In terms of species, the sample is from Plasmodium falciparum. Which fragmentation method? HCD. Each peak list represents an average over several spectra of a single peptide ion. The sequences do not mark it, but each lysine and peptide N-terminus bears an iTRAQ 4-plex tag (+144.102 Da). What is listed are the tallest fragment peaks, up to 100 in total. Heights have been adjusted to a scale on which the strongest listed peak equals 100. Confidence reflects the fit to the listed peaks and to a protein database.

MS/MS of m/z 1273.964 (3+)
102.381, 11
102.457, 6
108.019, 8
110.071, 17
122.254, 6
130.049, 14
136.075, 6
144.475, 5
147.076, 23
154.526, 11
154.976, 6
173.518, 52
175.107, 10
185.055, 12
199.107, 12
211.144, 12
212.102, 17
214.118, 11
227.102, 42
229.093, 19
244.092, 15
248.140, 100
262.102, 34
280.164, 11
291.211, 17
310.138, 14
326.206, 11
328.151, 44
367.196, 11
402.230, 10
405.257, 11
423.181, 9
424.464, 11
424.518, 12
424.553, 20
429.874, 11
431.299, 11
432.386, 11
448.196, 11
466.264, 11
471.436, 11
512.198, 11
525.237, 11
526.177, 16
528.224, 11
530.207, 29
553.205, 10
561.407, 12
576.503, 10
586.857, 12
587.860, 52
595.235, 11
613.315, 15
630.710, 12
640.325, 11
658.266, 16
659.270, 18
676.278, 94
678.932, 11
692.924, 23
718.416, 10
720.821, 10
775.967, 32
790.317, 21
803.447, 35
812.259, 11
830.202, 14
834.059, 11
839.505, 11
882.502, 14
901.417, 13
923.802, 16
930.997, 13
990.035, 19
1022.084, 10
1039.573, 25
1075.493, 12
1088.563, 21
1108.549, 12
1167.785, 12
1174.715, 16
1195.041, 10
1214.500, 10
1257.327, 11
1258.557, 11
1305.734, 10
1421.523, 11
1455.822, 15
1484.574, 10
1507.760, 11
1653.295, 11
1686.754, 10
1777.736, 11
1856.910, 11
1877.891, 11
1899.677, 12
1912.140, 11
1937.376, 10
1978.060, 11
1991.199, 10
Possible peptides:
  KSPSDVKPLPS[+79.9663]PDTDVPLSSVEIENPETSDQ: strong, 90%
Matched intensity: 36%
Bonds covered: 9 of 30
Order not fixed by the main ion series: K1-D5, V6-K7, P8-L9, P10-D13, T14-V16, P17-E24, P26-S29
Fragment annotation: 676.278 -> y(6); 587.860 -> b(7)(2+); 328.151 -> int. PET; 803.447 -> b(5); 262.102 -> y(2); 775.967 -> b(11)-H3PO4(2+); 530.207 -> int. PETSD; 1039.573 -> b(16)-H3PO4(2+); 147.076 -> y(1); 692.924 -> b(9)(2+); 790.317 -> y(7); 1088.563 -> b(16)(2+); 990.035 -> b(15)-H3PO4(2+); 658.266 -> y(6)-H2O; 1174.715 -> b(7); 244.092 -> y(2)-H2O; 613.315 -> int. PLSSVE; 310.138 -> int. PET-H2O; 130.049 -> y(1)-NH3; 930.997 -> b(13)(2+); 1653.295 -> y(30)-H3PO4(2+); 528.224 -> int. PDTDV; 402.230 -> b(5)(2+)